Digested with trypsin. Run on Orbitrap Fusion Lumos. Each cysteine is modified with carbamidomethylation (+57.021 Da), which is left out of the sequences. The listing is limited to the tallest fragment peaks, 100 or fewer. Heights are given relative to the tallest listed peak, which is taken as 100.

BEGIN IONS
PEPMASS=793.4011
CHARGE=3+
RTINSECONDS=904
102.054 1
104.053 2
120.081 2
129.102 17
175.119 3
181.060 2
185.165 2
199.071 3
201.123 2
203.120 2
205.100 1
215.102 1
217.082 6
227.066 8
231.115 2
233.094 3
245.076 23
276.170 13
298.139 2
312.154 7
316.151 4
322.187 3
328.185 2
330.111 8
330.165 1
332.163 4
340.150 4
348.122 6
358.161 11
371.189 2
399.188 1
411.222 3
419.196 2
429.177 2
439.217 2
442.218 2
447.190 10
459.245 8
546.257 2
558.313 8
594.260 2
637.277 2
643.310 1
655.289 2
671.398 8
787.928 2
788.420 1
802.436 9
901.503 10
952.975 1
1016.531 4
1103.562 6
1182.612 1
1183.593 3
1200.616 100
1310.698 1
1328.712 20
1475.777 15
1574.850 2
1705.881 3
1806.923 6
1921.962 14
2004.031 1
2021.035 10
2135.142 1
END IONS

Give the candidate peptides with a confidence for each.
EDIVDTMVFKPSDVMLVHFR
Estimated probability: 0.99

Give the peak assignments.
175.12 → y1+
322.19 → y2+
459.25 → y3+
558.31 → y4+
671.40 → y5+
802.44 → y6+
901.50 → y7+
1016.53 → y8+
1103.56 → y9+
1200.62 → y10+
1328.71 → y11+
1475.78 → y12+
1574.85 → y13+
787.93 → y13++
1705.88 → y14+
1806.92 → y15+
1921.96 → y16+
2021.04 → y17+
245.08 → b2+
358.16 → b3+
442.22 → y3-NH3+
1182.61 → y10-H2O+
1183.59 → y10-NH3+
1310.70 → y11-H2O+
952.98 → y16-NH3++
227.07 → b2-H2O+
340.15 → b3-H2O+
439.22 → b4-H2O+
655.29 → b6-H2O+
102.05 → a1+
217.08 → a2+
330.17 → a3+
203.12 → int MV-CO
205.10 → int TM-CO
215.10 → int VD
231.12 → int MV
233.09 → int TM
276.17 → int FK
298.14 → int VDT-H2O
316.15 → int VDT
328.19 → int DIV
330.11 → int DTM-H2O
332.16 → int TMV
348.12 → int DTM
399.19 → int PSDV
447.19 → int VDTM
643.31 → int PSDVML
104.05 → Imm-M
120.08 → Imm-F

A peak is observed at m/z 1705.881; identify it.
The peak at m/z 1705.881 is y14+: the last 14 residues (MVFKPSDVMLVHFR), charge 1+.